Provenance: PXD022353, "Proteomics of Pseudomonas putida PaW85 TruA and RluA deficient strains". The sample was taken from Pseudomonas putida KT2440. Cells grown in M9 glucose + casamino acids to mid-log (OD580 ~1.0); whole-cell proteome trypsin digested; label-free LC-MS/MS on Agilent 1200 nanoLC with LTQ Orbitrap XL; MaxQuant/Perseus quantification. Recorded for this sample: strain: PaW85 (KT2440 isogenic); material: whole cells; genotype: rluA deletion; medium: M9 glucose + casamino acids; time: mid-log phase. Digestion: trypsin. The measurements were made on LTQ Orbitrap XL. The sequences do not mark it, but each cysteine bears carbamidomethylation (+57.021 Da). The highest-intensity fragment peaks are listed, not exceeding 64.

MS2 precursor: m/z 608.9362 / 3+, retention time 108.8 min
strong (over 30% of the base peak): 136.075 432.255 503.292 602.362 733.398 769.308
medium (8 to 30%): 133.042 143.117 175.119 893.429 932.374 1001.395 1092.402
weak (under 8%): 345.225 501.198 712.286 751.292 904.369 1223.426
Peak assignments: 175.12: y1 | 345.23: y3 | 432.26: y4 | 503.29: y5 | 602.36: y6 | 733.40: y7 | 893.43: y8 | 712.29: b7 | 769.31: b8 | 932.37: b9 | 1092.40: b10 | 751.29: b8-18 | 133.04: immonium C(cam) | 136.08: immonium Y
Likeliest peptide: TGHTDEAGYCMVASAVR [0.99]
Modifications: only the fixed ones | Elemental formula: C74H117N23O27S2 | Precursor error: -3.4 ppm | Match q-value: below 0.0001 | Taxon: Pseudomonas putida | Neutral mass: 1823.787 Da | Stretches of unproven order: T1-A7, A15-V16